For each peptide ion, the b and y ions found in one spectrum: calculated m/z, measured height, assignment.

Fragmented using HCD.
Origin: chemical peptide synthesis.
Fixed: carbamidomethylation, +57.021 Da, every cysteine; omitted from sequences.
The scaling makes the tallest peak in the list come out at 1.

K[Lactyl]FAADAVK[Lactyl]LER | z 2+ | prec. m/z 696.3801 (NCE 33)
175.119 (int. 0.715) [y1]
304.162 (int. 0.099) [y2]
348.192 (int. 0.175) [b2]
417.246 (int. 0.062) [y3]
419.229 (int. 0.302) [b3]
490.266 (int. 0.018) [b4]
617.362 (int. 0.104) [y4]
716.430 (int. 0.112) [y5]
775.398 (int. 0.021) [b7]
787.467 (int. 0.266) [y6]
902.494 (int. 0.309) [y7]
973.531 (int. 0.478) [y8]
975.515 (int. 0.080) [b8]
1044.568 (int. 1.000) [y9]
1191.637 (int. 0.253) [y10]

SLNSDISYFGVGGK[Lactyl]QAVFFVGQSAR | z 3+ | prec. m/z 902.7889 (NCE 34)
175.119 (int. 0.256) [y1]
201.123 (int. 0.191) [b2]
246.156 (int. 0.067) [y2]
315.166 (int. 0.242) [b3]
333.188 (int. 0.115) [y3]
402.198 (int. 0.055) [b4]
461.247 (int. 0.048) [y4]
517.225 (int. 0.143) [b5]
518.268 (int. 0.480) [y5]
617.337 (int. 0.286) [y6]
630.309 (int. 0.036) [b6]
764.405 (int. 0.452) [y7]
911.473 (int. 1.000) [y8]
1010.542 (int. 0.386) [y9]
1081.579 (int. 0.336) [y10]
1209.637 (int. 0.243) [y11]
1523.797 (int. 0.121) [y14]

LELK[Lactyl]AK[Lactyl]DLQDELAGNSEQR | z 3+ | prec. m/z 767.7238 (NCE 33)
175.119 (int. 0.236) [y1]
243.134 (int. 0.241) [b2]
303.178 (int. 0.185) [y2]
356.218 (int. 0.071) [b3]
432.220 (int. 0.047) [y3]
519.252 (int. 0.115) [y4]
556.334 (int. 0.146) [b4]
627.371 (int. 0.112) [b5]
633.295 (int. 0.128) [y5]
690.317 (int. 1.000) [y6]
761.354 (int. 0.845) [y7]
770.909 (int. 0.065) [b12(2+)]
827.487 (int. 0.135) [b6]
874.438 (int. 0.250) [y8]
942.514 (int. 0.262) [b7]
1003.480 (int. 0.151) [y9]
1055.598 (int. 0.071) [b8]
1118.507 (int. 0.227) [y10]

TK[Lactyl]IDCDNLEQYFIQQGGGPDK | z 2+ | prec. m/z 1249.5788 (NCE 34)
147.113 (int. 0.052) [y1]
262.140 (int. 0.035) [y2]
302.171 (int. 1.000) [b2]
359.193 (int. 0.213) [y3]
415.255 (int. 0.199) [b3]
416.214 (int. 0.187) [y4]
473.235 (int. 0.227) [y5]
530.257 (int. 0.644) [y6]
658.315 (int. 0.254) [y7]
786.374 (int. 0.264) [y8]
899.458 (int. 0.268) [y9]
1046.526 (int. 0.272) [y10]
1209.590 (int. 0.192) [y11]
1337.648 (int. 0.085) [y12]
1466.691 (int. 0.121) [y13]
1579.775 (int. 0.034) [y14]

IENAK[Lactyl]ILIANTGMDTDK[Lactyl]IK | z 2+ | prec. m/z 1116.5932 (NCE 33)
147.113 (int. 0.078) [y1]
243.134 (int. 0.213) [b2]
260.197 (int. 0.067) [y2]
357.177 (int. 0.367) [b3]
428.214 (int. 0.389) [b4]
460.313 (int. 0.338) [y3]
575.340 (int. 0.149) [y4]
628.330 (int. 0.936) [b5]
676.388 (int. 0.463) [y5]
741.414 (int. 0.340) [b6]
791.415 (int. 0.298) [y6]
854.498 (int. 0.179) [b7]
922.455 (int. 0.090) [y7]
967.582 (int. 0.032) [b8]
979.477 (int. 0.313) [y8]
1080.524 (int. 0.255) [y9]
1194.567 (int. 0.445) [y10]
1265.604 (int. 1.000) [y11]
1378.688 (int. 0.547) [y12]
1491.772 (int. 0.749) [y13]
1604.856 (int. 0.256) [y14]
1804.973 (int. 0.055) [y15]
1876.010 (int. 0.027) [y16]

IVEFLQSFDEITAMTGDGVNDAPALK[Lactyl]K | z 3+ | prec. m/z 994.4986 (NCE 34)
147.113 (int. 0.168) [y1]
213.160 (int. 0.439) [b2]
342.202 (int. 0.268) [b3]
347.229 (int. 0.553) [y2]
460.313 (int. 0.201) [y3]
489.271 (int. 0.282) [b4]
531.350 (int. 0.048) [y4]
602.355 (int. 0.165) [b5]
628.403 (int. 1.000) [y5]
699.440 (int. 0.392) [y6]
730.413 (int. 0.137) [b6]
814.467 (int. 0.185) [y7]
817.445 (int. 0.082) [b7]
928.510 (int. 0.587) [y8]
964.514 (int. 0.038) [b8]
1027.578 (int. 0.052) [y9]
1079.541 (int. 0.115) [b9]
1084.600 (int. 0.224) [y10]
1199.627 (int. 0.128) [y11]
1208.583 (int. 0.149) [b10]
1256.648 (int. 0.334) [y12]
1357.696 (int. 0.241) [y13]
1488.736 (int. 0.099) [y14]
1660.821 (int. 0.038) [y16]

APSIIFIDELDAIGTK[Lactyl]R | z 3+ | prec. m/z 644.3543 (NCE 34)
169.097 (int. 0.030) [b2]
175.119 (int. 0.193) [y1]
256.129 (int. 0.054) [b3]
323.698 (int. 0.040) [y5(2+)]
369.213 (int. 0.073) [b4]
375.235 (int. 0.019) [y2]
476.283 (int. 0.093) [y3]
482.297 (int. 0.095) [b5]
533.304 (int. 1.000) [y4]
629.366 (int. 0.095) [b6]
646.388 (int. 0.314) [y5]
717.425 (int. 0.204) [y6]
742.450 (int. 0.065) [b7]
832.452 (int. 0.265) [y7]
857.477 (int. 0.106) [b8]
986.519 (int. 0.083) [b9]
1214.630 (int. 0.079) [b11]

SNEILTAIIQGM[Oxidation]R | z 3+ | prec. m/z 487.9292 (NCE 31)
175.119 (int. 0.361) [y1]
202.082 (int. 0.359) [b2]
254.121 (int. 0.040) [y4(2+)]
310.663 (int. 0.178) [y5(2+)]
322.154 (int. 0.110) [y2]
331.125 (int. 0.307) [b3]
367.205 (int. 0.093) [y6(2+)]
379.176 (int. 0.699) [y3]
402.723 (int. 0.026) [y7(2+)]
444.209 (int. 0.384) [b4]
453.247 (int. 0.073) [y8(2+)]
507.234 (int. 1.000) [y4]
620.318 (int. 0.754) [y5]
630.853 (int. 0.003) [y11(2+)]
658.341 (int. 0.095) [b6]
687.874 (int. 0.040) [y12(2+)]
729.378 (int. 0.245) [b7]
733.403 (int. 0.166) [y6]
804.440 (int. 0.147) [y7]
842.462 (int. 0.163) [b8]
905.487 (int. 0.054) [y8]
1018.571 (int. 0.010) [y9]

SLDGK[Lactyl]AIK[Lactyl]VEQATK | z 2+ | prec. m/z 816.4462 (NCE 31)
147.113 (int. 0.142) [y1]
201.123 (int. 0.378) [b2]
248.160 (int. 0.161) [y2]
316.150 (int. 0.190) [b3]
319.198 (int. 0.257) [y3]
373.172 (int. 0.472) [b4]
438.245 (int. 0.004) [y7(2+)]
447.256 (int. 0.268) [y4]
494.787 (int. 0.007) [y8(2+)]
530.306 (int. 0.045) [y9(2+)]
573.288 (int. 0.054) [b5]
576.299 (int. 0.425) [y5]
644.325 (int. 0.150) [b6]
675.367 (int. 0.429) [y6]
743.393 (int. 0.021) [b13(2+)]
757.409 (int. 0.080) [b7]
875.483 (int. 0.784) [y7]
957.525 (int. 0.024) [b8]
988.567 (int. 0.546) [y8]
1059.604 (int. 1.000) [y9]
1259.721 (int. 0.092) [y10]
1313.695 (int. 0.003) [b11]
1316.742 (int. 0.106) [y11]
1384.732 (int. 0.002) [b12]
1431.769 (int. 0.158) [y12]